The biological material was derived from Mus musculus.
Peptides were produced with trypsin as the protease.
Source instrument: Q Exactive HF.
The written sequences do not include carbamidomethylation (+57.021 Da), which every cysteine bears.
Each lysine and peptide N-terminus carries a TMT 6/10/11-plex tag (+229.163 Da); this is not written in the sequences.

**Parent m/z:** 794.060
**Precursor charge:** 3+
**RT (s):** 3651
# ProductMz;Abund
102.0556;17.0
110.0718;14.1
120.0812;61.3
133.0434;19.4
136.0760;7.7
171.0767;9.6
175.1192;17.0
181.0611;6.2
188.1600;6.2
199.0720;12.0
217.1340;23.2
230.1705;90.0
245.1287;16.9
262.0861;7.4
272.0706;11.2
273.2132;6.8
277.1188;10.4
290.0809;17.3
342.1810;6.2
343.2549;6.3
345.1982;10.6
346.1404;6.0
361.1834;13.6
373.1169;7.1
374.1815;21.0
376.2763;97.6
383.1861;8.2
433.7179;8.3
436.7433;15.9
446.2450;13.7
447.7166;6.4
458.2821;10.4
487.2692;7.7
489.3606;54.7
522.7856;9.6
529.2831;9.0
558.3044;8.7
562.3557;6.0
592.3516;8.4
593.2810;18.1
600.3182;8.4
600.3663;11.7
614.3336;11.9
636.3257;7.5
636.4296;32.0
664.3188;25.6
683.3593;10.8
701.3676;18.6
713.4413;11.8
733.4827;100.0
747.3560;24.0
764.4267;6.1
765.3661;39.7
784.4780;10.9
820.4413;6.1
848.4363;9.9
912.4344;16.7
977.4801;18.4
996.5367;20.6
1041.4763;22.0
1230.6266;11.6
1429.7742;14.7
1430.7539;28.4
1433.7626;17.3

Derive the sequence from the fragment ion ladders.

At charge 3+, a precursor m/z of 794.060 gives a neutral mass of 2379.158 Da.

For the y series, read from the C-terminus and start from water plus a proton (19.018):
y1 376.2763: +357.2585 = K(+229.16)
y2 489.3606: +113.0843 = L/I
y3 636.4296: +147.0690 = F
y4 733.4827: +97.0531 = P
Interval from the last y ion to the full peptide (MH+): 1646.68 = a gap of unknown composition

Beginning at a proton (1.007), read the b ions from the N-terminus:
b1 345.1982: +344.1909 = D with the terminal +229.16
b2 446.2450: +101.0468 = T
b3 593.2810: +147.0360 = M(+15.99)
b4 664.3188: +71.0378 = A
b5 765.3661: +101.0473 = T
b6 912.4344: +147.0683 = F
b7 1041.4763: +129.0419 = E

b 1041.4763 plus y 733.4827 differs from the neutral mass plus two protons by 606.21 = a gap of unknown composition

These steps get as far as DTM[Oxidation]ATFE{606.21}PFLK, leaving the gaps open. L stands for leucine or isoleucine, which have the same mass.

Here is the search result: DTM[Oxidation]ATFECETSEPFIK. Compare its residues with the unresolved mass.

The gap of 606.21 is C[Carbamidomethyl]ETSE, calculated 606.196.
Peptide mass: 2379.138 Da (calculated).

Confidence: almost certain, 99%
Marked peaks: 102.0556: imm. E, 120.0812: imm. F, 133.0434: imm. C(cam), 217.1340: int PF-28, 230.1705: intact tag, 245.1287: int PF, 262.0861: int EC-28, 272.0706: int EC-18, 277.1188: int FE, 290.0809: int EC, 345.1982: b1, 376.2763: y1, 446.2450: b2, 489.3606: y2, 529.2831: b3-64, 593.2810: b3, 600.3182: b4-64, 636.3257: a4, 636.4296: y3, 664.3188: b4, 701.3676: b5-64, 733.4827: y4, 747.3560: b5-18, 765.3661: b5, 848.4363: b6-64, 912.4344: b6, 977.4801: b7-64, 1041.4763: b7